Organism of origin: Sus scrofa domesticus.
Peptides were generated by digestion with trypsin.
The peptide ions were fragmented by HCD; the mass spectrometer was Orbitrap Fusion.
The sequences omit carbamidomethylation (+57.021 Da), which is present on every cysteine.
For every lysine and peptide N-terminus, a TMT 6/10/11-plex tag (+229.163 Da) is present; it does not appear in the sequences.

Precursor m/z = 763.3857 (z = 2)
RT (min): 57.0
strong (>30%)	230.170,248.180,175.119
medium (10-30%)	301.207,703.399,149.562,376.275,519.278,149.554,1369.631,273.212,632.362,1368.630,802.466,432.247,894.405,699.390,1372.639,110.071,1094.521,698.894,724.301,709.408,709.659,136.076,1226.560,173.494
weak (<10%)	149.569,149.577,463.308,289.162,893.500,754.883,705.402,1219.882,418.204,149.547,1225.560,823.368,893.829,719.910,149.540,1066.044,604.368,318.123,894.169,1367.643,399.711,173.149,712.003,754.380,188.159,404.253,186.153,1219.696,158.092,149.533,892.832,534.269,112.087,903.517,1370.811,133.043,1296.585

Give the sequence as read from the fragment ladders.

Since the precursor at m/z 763.3857 has charge 2+, its neutral mass is 1524.757 Da.

Here is the y series, read from the C-terminus and starting from water plus a proton (19.018):
y1 175.119: +156.101 = R
y? 724.301: +549.182 = a gap, left open
y? 823.368: +99.067 = V
y? 894.405: +71.037 = A
y? 1094.521: +200.116 = possibly L/I + S, or T + V
y? 1225.560: +131.039 = M
MH+ exceeds the last y ion by 300.20, corresponding to A with the terminal +229.16

The b series is read from the N-terminus and starts from a proton (1.007):
b1 301.207: +300.200 = A with the terminal +229.16
b2 432.247: +131.040 = M
b3 519.278: +87.031 = S
b4 632.362: +113.084 = L/I
b5 703.399: +71.037 = A
b6 802.466: +99.067 = V
b7 903.517: +101.051 = T

b 903.517 plus y 175.119 differs from the neutral mass plus two protons by 448.14 = a gap, left open

Reading, N- to C-terminus: AMSLAVT<gap 448.14>R (unresolved stretches are given as masses). Each L may be isoleucine.

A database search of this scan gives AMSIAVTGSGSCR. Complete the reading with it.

448.14: GSGSC(cam), 448.138 by calculation
Its calculated mass is 1524.759 Da, and the precursor gives 1524.757.

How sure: 99%
Ion assignments: 230.17 is cleaved tag | 175.12 is y1+ | 301.21 is b1+ | 703.40 is b5+ | 519.28 is b3+ | 273.21 is a1+ | 632.36 is b4+ | 802.47 is b6+ | 432.25 is b2+ | 894.41 is y9+ | 1094.52 is y11+ | 724.30 is y7+ | 1226.56 is y12+ 13C | 754.88 is precursor-H2O++ 13C | 1225.56 is y12+ | 823.37 is y8+ | 604.37 is a4+ | 318.12 is y2-NH3+ | 754.38 is precursor-H2O++ | 404.25 is a2+ | 158.09 is y1-NH3+ | 112.09 is Imm-R-NH3 | 903.52 is b7+ | 133.04 is Imm-C(cam)